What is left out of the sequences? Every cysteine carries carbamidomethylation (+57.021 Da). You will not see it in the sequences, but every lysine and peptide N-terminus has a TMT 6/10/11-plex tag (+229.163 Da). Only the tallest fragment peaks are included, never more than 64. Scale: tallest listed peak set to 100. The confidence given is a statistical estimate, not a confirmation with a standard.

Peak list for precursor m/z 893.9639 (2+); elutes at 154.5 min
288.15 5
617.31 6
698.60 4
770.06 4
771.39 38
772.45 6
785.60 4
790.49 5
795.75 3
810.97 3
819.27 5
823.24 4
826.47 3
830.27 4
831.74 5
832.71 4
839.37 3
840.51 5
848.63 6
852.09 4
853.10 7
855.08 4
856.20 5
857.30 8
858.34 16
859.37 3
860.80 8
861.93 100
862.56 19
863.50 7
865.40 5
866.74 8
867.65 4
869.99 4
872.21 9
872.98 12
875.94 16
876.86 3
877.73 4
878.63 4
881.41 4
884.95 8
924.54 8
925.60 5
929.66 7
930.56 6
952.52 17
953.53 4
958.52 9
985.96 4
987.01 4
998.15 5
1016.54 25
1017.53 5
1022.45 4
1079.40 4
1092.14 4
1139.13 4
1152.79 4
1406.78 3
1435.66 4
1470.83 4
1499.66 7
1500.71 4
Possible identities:
* SPELDPM(ox)AALNDIR [90%]
Modifications: oxidation on M7 | Monoisotopic mass: 1785.9134 Da | Explained intensity: 19% | Protein: N-chimaerin (Chn1, Q91V57) | Species: Mus musculus | Observed mass: 1785.913 Da
Explained peaks:
* 288.15 = y2+
* 771.39 = b5+
* 840.51 = a6+
* 884.95 = p-H2O++
* 1016.54 = y9+
* 1017.53 = y9+ isotope
* 1470.83 = y13+
* 1499.66 = b12+
* 1500.71 = b12+ isotope

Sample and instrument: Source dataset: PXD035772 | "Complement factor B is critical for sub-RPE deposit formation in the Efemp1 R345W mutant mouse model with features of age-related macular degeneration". Sample origin: Mus musculus. The study tests whether alternative complement pathway factor B (Cfb) is needed for sub-RPE deposit formation in Efemp1 R345W knock-in mice, a model with features of age-related macular degeneration. Eye proteomes from aged mice of different genotypes were compared by TMT11 multiplexed quantitative proteomics. All runs are fractions of one pooled labelled sample. Proteins were subjected to digestion with trypsin. Spectra were acquired by CID fragmentation; the instrument was Orbitrap Fusion Lumos. Expect fragment mass errors of up to 0.5 m/z.